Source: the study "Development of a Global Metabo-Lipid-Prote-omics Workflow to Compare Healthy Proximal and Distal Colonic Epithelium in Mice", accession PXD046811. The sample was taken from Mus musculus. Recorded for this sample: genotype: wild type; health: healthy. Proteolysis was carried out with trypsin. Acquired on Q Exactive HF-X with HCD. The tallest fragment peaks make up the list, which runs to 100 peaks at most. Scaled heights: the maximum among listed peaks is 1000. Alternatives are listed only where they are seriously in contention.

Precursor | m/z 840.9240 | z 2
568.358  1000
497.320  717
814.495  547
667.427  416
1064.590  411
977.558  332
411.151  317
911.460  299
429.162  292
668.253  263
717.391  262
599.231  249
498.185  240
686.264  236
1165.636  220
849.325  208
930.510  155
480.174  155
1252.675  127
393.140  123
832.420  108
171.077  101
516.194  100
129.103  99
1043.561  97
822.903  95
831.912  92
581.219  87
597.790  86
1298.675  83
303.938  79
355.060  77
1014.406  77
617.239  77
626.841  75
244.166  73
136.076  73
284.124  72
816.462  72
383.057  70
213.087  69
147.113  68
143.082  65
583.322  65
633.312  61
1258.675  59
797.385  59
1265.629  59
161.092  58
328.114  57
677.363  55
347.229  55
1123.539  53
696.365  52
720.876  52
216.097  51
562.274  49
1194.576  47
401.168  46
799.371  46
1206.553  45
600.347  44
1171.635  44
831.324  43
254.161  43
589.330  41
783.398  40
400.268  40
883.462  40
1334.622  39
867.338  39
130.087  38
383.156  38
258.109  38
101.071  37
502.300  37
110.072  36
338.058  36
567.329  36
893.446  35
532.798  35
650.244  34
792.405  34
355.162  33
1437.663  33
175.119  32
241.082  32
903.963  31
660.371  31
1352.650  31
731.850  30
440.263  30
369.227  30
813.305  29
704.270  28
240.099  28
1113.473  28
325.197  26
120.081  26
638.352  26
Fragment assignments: 147.113 y1; 244.166 y2; 400.268 y3; 497.320 y4; 568.358 y5; 667.427 y6; 814.495 y7; 977.558 y8; 1064.590 y9; 532.798 y9^2; 1165.636 y10; 583.322 y10^2; 1252.675 y11; 626.841 y11^2; 677.363 y12^2; 720.876 y13^2; 241.082 b2; 328.114 b3; 429.162 b4; 516.194 b5; 617.239 b6; 704.270 b7; 867.338 b8; 1014.406 b9; 1113.473 b10; 1437.663 b13; 129.103 y1-H2O; 130.087 y1-NH3; 411.151 b4-H2O; 498.185 b5-H2O; 599.231 b6-H2O; 686.264 b7-H2O; 849.325 b8-H2O; 213.087 a2; 401.168 a4; 831.912 precursor-H2O^2; 325.197 APR internal; 101.071 immonium Q; 120.081 immonium F; 136.076 immonium Y; 832.420 precursor-H2O^2 isotope
Matches:
* [Gln->pyro-Glu]-QESTSTSYFVAPRPK, probability 90%
PTMs: cyclisation to pyroglutamate on the N-terminus; Formula: C75H113N19O25; Monoisotopic mass: 1679.8155 Da; Mass error: +10.7 ppm; Matched intensity: 64%; Cleavages seen: 13 of 14; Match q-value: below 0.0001; Organism: Mus musculus; Observed mass: 1679.833 Da; Stretches of unproven order: Q1-E2
Apparently also in the isolation window: RPDVVESQPDAASQLNVGASGNLAK, 3+, precursor 841.77. Ions: 254.161 b2; 502.300 y5; 567.329 b5; 589.330 y6; 660.371 y7; 696.365 b6; 717.391 y8; 783.398 b7; 816.462 y9; 911.460 b8; 1123.539 b10; 1194.576 b11; 1258.675 y13; 1352.650 b13